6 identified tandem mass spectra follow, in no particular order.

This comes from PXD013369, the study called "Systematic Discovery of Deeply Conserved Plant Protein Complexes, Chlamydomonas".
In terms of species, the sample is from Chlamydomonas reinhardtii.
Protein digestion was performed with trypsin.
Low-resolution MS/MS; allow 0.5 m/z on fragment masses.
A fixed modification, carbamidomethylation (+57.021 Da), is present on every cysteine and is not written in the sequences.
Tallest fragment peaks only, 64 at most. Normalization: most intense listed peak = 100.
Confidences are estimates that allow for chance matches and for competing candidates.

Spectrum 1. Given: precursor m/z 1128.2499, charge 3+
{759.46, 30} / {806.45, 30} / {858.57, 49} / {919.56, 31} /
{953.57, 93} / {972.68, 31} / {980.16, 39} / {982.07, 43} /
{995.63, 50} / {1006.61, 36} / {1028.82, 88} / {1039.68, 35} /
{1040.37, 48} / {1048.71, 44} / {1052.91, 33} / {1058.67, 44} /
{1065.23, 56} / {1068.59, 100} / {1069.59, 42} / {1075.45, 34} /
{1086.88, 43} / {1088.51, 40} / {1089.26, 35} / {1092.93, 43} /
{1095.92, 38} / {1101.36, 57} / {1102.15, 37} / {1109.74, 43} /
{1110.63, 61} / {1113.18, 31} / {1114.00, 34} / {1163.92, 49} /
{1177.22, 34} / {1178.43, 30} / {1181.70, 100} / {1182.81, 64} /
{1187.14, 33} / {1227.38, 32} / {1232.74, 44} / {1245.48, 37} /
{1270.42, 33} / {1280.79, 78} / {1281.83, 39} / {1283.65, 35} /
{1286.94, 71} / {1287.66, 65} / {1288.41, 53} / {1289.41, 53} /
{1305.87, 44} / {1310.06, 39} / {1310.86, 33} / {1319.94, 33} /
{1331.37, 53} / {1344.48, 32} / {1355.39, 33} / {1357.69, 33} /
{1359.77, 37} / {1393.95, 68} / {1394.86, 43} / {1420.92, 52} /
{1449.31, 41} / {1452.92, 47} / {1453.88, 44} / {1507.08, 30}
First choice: KSGGTEFVLEAWDGEAAQLLVLDGHTVVVEGR, probability 0.90
Annotation:
{759.46, 30} <y7> / {806.45, 30} <b8> / {858.57, 49} <?> / {919.56, 31} <b9> /
{953.57, 93} <y9> / {972.68, 31} <?> / {980.16, 39} <?> / {982.07, 43} <y19 2+> /
{995.63, 50} <b19 2+> / {1006.61, 36} <?> / {1028.82, 88} <?> / {1039.68, 35} <y20 2+> /
{1040.37, 48} <?> / {1048.71, 44} <b10> / {1052.91, 33} <?> / {1058.67, 44} <?> /
{1065.23, 56} <?> / {1068.59, 100} <y10> / {1069.59, 42} <y10 M+1> / {1075.45, 34} <?> /
{1086.88, 43} <?> / {1088.51, 40} <?> / {1089.26, 35} <?> / {1092.93, 43} <?> /
{1095.92, 38} <?> / {1101.36, 57} <?> / {1102.15, 37} <?> / {1109.74, 43} <?> /
{1110.63, 61} <?> / {1113.18, 31} <?> / {1114.00, 34} <?> / {1163.92, 49} <?> /
{1177.22, 34} <?> / {1178.43, 30} <?> / {1181.70, 100} <y11> / {1182.81, 64} <y11 M+1> /
{1187.14, 33} <?> / {1227.38, 32} <?> / {1232.74, 44} <y23 2+> / {1245.48, 37} <?> /
{1270.42, 33} <?> / {1280.79, 78} <y12> / {1281.83, 39} <y12 M+1> / {1283.65, 35} <?> /
{1286.94, 71} <?> / {1287.66, 65} <?> / {1288.41, 53} <?> / {1289.41, 53} <?> /
{1305.87, 44} <b12> / {1310.06, 39} <?> / {1310.86, 33} <?> / {1319.94, 33} <?> /
{1331.37, 53} <?> / {1344.48, 32} <?> / {1355.39, 33} <?> / {1357.69, 33} <?> /
{1359.77, 37} <?> / {1393.95, 68} <y13> / {1394.86, 43} <y13 M+1> / {1420.92, 52} <b13> /
{1449.31, 41} <?> / {1452.92, 47} <?> / {1453.88, 44} <?> / {1507.08, 30} <y14>

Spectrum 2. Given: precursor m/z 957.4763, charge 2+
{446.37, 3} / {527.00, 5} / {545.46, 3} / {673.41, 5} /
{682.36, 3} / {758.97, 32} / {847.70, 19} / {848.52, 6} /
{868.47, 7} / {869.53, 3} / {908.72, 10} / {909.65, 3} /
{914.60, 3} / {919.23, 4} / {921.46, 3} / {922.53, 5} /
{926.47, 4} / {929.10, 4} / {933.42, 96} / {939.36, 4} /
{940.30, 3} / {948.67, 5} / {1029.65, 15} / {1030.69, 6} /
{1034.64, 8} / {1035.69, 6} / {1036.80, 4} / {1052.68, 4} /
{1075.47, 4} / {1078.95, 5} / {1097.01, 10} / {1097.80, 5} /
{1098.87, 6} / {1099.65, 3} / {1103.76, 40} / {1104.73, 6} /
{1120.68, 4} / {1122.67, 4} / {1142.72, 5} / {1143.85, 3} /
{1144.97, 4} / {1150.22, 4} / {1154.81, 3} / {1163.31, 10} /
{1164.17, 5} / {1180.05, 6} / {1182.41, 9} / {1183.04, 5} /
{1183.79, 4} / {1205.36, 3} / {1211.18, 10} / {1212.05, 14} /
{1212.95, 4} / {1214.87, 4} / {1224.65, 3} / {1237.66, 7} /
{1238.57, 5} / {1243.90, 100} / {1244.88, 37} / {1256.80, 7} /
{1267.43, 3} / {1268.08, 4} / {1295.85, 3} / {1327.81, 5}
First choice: QAEEEANIDQIQVLDAK, probability 0.90
Annotation:
{446.37, 3} <y4> / {527.00, 5} <?> / {545.46, 3} <y5> / {673.41, 5} <y6> /
{682.36, 3} <?> / {758.97, 32} <?> / {847.70, 19} <?> / {848.52, 6} <?> /
{868.47, 7} <b8-NH3> / {869.53, 3} <b8-NH3 M+1> / {908.72, 10} <?> / {909.65, 3} <?> /
{914.60, 3} <y8> / {919.23, 4} <?> / {921.46, 3} <?> / {922.53, 5} <?> /
{926.47, 4} <?> / {929.10, 4} <?> / {933.42, 96} <?> / {939.36, 4} <?> /
{940.30, 3} <?> / {948.67, 5} <?> / {1029.65, 15} <y9> / {1030.69, 6} <y9 M+1> /
{1034.64, 8} <?> / {1035.69, 6} <?> / {1036.80, 4} <?> / {1052.68, 4} <?> /
{1075.47, 4} <?> / {1078.95, 5} <?> / {1097.01, 10} <?> / {1097.80, 5} <?> /
{1098.87, 6} <?> / {1099.65, 3} <?> / {1103.76, 40} <?> / {1104.73, 6} <?> /
{1120.68, 4} <?> / {1122.67, 4} <?> / {1142.72, 5} <y10> / {1143.85, 3} <y10 M+1> /
{1144.97, 4} <?> / {1150.22, 4} <?> / {1154.81, 3} <?> / {1163.31, 10} <?> /
{1164.17, 5} <?> / {1180.05, 6} <?> / {1182.41, 9} <?> / {1183.04, 5} <?> /
{1183.79, 4} <?> / {1205.36, 3} <?> / {1211.18, 10} <?> / {1212.05, 14} <?> /
{1212.95, 4} <?> / {1214.87, 4} <?> / {1224.65, 3} <b11-NH3> / {1237.66, 7} <?> /
{1238.57, 5} <?> / {1243.90, 100} <?> / {1244.88, 37} <?> / {1256.80, 7} <y11> /
{1267.43, 3} <?> / {1268.08, 4} <?> / {1295.85, 3} <?> / {1327.81, 5} <y12>

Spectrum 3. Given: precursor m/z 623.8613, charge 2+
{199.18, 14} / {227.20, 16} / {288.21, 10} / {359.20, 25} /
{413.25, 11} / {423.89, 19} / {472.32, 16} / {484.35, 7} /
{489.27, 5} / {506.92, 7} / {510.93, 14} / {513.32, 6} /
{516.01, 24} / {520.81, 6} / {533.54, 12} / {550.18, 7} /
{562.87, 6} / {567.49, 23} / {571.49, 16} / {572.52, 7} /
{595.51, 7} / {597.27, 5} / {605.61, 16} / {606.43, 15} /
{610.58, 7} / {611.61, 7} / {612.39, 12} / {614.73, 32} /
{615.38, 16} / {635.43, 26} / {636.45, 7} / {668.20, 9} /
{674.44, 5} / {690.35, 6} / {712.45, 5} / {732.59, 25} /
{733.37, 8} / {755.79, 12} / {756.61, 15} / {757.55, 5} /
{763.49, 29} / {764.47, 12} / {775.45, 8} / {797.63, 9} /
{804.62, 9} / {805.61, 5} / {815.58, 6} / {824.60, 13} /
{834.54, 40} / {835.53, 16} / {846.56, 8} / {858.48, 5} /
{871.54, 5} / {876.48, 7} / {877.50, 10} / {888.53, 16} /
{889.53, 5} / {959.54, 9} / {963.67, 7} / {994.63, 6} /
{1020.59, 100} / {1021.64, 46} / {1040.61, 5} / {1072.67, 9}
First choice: LLGEAQYLALR, probability 0.99
Annotation:
{199.18, 14} <a2> / {227.20, 16} <b2> / {288.21, 10} <y2> / {359.20, 25} <y3> /
{413.25, 11} <b4> / {423.89, 19} <?> / {472.32, 16} <y4> / {484.35, 7} <b5> /
{489.27, 5} <?> / {506.92, 7} <?> / {510.93, 14} <y9 2+> / {513.32, 6} <?> /
{516.01, 24} <?> / {520.81, 6} <?> / {533.54, 12} <?> / {550.18, 7} <?> /
{562.87, 6} <?> / {567.49, 23} <y10 2+> / {571.49, 16} <?> / {572.52, 7} <?> /
{595.51, 7} <?> / {597.27, 5} <?> / {605.61, 16} <?> / {606.43, 15} <?> /
{610.58, 7} <?> / {611.61, 7} <?> / {612.39, 12} <b6> / {614.73, 32} <precursor-H2O 2+> /
{615.38, 16} <?> / {635.43, 26} <y5> / {636.45, 7} <y5 M+1> / {668.20, 9} <?> /
{674.44, 5} <?> / {690.35, 6} <?> / {712.45, 5} <?> / {732.59, 25} <?> /
{733.37, 8} <?> / {755.79, 12} <?> / {756.61, 15} <?> / {757.55, 5} <?> /
{763.49, 29} <y6> / {764.47, 12} <y6 M+1> / {775.45, 8} <b7> / {797.63, 9} <?> /
{804.62, 9} <?> / {805.61, 5} <?> / {815.58, 6} <?> / {824.60, 13} <?> /
{834.54, 40} <y7> / {835.53, 16} <y7 M+1> / {846.56, 8} <?> / {858.48, 5} <?> /
{871.54, 5} <b8-NH3> / {876.48, 7} <?> / {877.50, 10} <?> / {888.53, 16} <b8> /
{889.53, 5} <b8 M+1> / {959.54, 9} <b9> / {963.67, 7} <y8> / {994.63, 6} <?> /
{1020.59, 100} <y9> / {1021.64, 46} <y9 M+1> / {1040.61, 5} <?> / {1072.67, 9} <b10>

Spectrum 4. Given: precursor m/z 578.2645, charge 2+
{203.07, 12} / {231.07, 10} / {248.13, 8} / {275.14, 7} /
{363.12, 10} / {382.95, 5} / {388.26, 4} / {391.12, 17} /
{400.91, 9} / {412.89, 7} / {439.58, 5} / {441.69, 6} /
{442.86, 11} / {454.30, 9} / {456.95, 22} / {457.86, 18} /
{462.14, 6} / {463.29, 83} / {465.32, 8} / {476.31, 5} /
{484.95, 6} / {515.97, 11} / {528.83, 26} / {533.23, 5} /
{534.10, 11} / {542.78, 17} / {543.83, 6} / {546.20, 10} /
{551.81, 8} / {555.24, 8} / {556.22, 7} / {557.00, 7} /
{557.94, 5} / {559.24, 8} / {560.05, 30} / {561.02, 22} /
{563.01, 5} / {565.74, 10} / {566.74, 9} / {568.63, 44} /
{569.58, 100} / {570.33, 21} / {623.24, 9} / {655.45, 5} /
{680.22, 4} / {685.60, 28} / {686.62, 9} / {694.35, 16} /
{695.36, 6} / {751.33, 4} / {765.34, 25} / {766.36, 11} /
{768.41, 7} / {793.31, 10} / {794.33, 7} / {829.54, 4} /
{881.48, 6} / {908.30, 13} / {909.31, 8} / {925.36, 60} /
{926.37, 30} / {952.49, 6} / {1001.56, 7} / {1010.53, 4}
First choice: VMCAAM[+15.9949]LDTK, probability 0.99
Annotation:
{203.07, 12} <a2> / {231.07, 10} <b2> / {248.13, 8} <y2> / {275.14, 7} <?> /
{363.12, 10} <y3 or a3> / {382.95, 5} <?> / {388.26, 4} <?> / {391.12, 17} <b3> /
{400.91, 9} <?> / {412.89, 7} <?> / {439.58, 5} <?> / {441.69, 6} <?> /
{442.86, 11} <?> / {454.30, 9} <y8-H2O 2+> / {456.95, 22} <?> / {457.86, 18} <?> /
{462.14, 6} <b4> / {463.29, 83} <y8 2+> / {465.32, 8} <?> / {476.31, 5} <y4> /
{484.95, 6} <?> / {515.97, 11} <?> / {528.83, 26} <y9 2+> / {533.23, 5} <b5> /
{534.10, 11} <?> / {542.78, 17} <?> / {543.83, 6} <?> / {546.20, 10} <?> /
{551.81, 8} <?> / {555.24, 8} <?> / {556.22, 7} <?> / {557.00, 7} <?> /
{557.94, 5} <?> / {559.24, 8} <?> / {560.05, 30} <?> / {561.02, 22} <?> /
{563.01, 5} <?> / {565.74, 10} <?> / {566.74, 9} <?> / {568.63, 44} <?> /
{569.58, 100} <precursor-H2O 2+> / {570.33, 21} <?> / {623.24, 9} <y5> / {655.45, 5} <?> /
{680.22, 4} <b6> / {685.60, 28} <?> / {686.62, 9} <?> / {694.35, 16} <y6> /
{695.36, 6} <y6 M+1> / {751.33, 4} <?> / {765.34, 25} <y7> / {766.36, 11} <y7 M+1> /
{768.41, 7} <?> / {793.31, 10} <b7> / {794.33, 7} <?> / {829.54, 4} <?> /
{881.48, 6} <?> / {908.30, 13} <b8> / {909.31, 8} <b8 M+1> / {925.36, 60} <y8> /
{926.37, 30} <y8 M+1> / {952.49, 6} <?> / {1001.56, 7} <?> / {1010.53, 4} <?>

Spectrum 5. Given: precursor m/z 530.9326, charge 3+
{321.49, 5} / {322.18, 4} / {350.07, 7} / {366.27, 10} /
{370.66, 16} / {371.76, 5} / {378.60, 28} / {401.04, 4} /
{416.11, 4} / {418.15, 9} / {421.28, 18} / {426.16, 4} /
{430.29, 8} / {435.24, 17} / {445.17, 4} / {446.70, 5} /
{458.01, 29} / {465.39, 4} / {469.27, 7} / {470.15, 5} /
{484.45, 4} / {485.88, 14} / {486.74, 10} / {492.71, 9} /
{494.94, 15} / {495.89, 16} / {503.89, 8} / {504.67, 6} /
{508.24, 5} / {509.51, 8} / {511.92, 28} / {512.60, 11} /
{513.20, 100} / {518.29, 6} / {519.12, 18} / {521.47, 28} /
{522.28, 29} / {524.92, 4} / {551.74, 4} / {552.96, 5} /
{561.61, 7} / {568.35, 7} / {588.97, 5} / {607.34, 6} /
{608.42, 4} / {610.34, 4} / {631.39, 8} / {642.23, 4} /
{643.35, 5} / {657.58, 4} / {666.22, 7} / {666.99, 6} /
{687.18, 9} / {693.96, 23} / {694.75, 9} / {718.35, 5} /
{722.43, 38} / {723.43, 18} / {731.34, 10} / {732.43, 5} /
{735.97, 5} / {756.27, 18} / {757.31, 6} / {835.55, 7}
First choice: HIEDM[+15.9949]GGLDAYLIK, probability 0.99
Annotation:
{321.49, 5} <?> / {322.18, 4} <?> / {350.07, 7} <?> / {366.27, 10} <?> /
{370.66, 16} <?> / {371.76, 5} <?> / {378.60, 28} <b7 2+> / {401.04, 4} <?> /
{416.11, 4} <?> / {418.15, 9} <y7 2+> / {421.28, 18} <?> / {426.16, 4} <?> /
{430.29, 8} <?> / {435.24, 17} <b8 2+> / {445.17, 4} <?> / {446.70, 5} <?> /
{458.01, 29} <?> / {465.39, 4} <?> / {469.27, 7} <?> / {470.15, 5} <?> /
{484.45, 4} <?> / {485.88, 14} <?> / {486.74, 10} <?> / {492.71, 9} <b9 2+> /
{494.94, 15} <?> / {495.89, 16} <?> / {503.89, 8} <?> / {504.67, 6} <?> /
{508.24, 5} <?> / {509.51, 8} <?> / {511.92, 28} <?> / {512.60, 11} <?> /
{513.20, 100} <?> / {518.29, 6} <?> / {519.12, 18} <?> / {521.47, 28} <?> /
{522.28, 29} <?> / {524.92, 4} <?> / {551.74, 4} <?> / {552.96, 5} <?> /
{561.61, 7} <?> / {568.35, 7} <?> / {588.97, 5} <?> / {607.34, 6} <y5> /
{608.42, 4} <?> / {610.34, 4} <?> / {631.39, 8} <?> / {642.23, 4} <b5> /
{643.35, 5} <?> / {657.58, 4} <?> / {666.22, 7} <?> / {666.99, 6} <?> /
{687.18, 9} <?> / {693.96, 23} <?> / {694.75, 9} <?> / {718.35, 5} <?> /
{722.43, 38} <y6> / {723.43, 18} <y6 M+1> / {731.34, 10} <?> / {732.43, 5} <?> /
{735.97, 5} <?> / {756.27, 18} <b7> / {757.31, 6} <b7 M+1> / {835.55, 7} <y7>

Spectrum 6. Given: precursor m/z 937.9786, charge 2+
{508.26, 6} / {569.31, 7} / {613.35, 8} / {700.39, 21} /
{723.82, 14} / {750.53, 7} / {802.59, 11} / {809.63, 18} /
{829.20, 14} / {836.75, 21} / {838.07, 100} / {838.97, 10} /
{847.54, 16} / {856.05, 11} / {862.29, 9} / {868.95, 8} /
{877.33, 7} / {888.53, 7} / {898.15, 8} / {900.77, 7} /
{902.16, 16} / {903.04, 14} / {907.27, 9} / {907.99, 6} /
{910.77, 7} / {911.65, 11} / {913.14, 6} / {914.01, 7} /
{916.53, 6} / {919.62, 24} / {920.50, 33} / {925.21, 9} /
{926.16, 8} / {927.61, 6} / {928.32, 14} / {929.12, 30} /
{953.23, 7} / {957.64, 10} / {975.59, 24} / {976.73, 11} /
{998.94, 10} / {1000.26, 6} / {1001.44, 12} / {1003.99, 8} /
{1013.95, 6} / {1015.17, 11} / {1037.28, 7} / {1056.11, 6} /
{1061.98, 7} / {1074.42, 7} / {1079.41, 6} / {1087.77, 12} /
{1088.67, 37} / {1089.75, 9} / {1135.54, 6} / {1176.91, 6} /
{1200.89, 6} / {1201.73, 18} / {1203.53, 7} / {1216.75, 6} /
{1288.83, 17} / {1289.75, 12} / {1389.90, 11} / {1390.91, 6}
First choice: AEGPMTSILQFSFYKR, probability 0.99
Annotation:
{508.26, 6} <?> / {569.31, 7} <b6-H2O> / {613.35, 8} <y4> / {700.39, 21} <y5> /
{723.82, 14} <?> / {750.53, 7} <?> / {802.59, 11} <?> / {809.63, 18} <y13 2+> /
{829.20, 14} <y14-H2O 2+> / {836.75, 21} <?> / {838.07, 100} <y14 2+> / {838.97, 10} <?> /
{847.54, 16} <y6> / {856.05, 11} <?> / {862.29, 9} <?> / {868.95, 8} <?> /
{877.33, 7} <?> / {888.53, 7} <?> / {898.15, 8} <?> / {900.77, 7} <?> /
{902.16, 16} <?> / {903.04, 14} <?> / {907.27, 9} <?> / {907.99, 6} <?> /
{910.77, 7} <?> / {911.65, 11} <?> / {913.14, 6} <?> / {914.01, 7} <?> /
{916.53, 6} <?> / {919.62, 24} <?> / {920.50, 33} <?> / {925.21, 9} <?> /
{926.16, 8} <?> / {927.61, 6} <?> / {928.32, 14} <?> / {929.12, 30} <precursor-H2O 2+> /
{953.23, 7} <?> / {957.64, 10} <y7-H2O> / {975.59, 24} <y7> / {976.73, 11} <y7 M+1> /
{998.94, 10} <?> / {1000.26, 6} <?> / {1001.44, 12} <?> / {1003.99, 8} <?> /
{1013.95, 6} <?> / {1015.17, 11} <?> / {1037.28, 7} <?> / {1056.11, 6} <?> /
{1061.98, 7} <?> / {1074.42, 7} <?> / {1079.41, 6} <?> / {1087.77, 12} <?> /
{1088.67, 37} <y8> / {1089.75, 9} <y8 M+1> / {1135.54, 6} <?> / {1176.91, 6} <?> /
{1200.89, 6} <?> / {1201.73, 18} <y9> / {1203.53, 7} <?> / {1216.75, 6} <?> /
{1288.83, 17} <y10> / {1289.75, 12} <y10 M+1> / {1389.90, 11} <y11> / {1390.91, 6} <y11 M+1>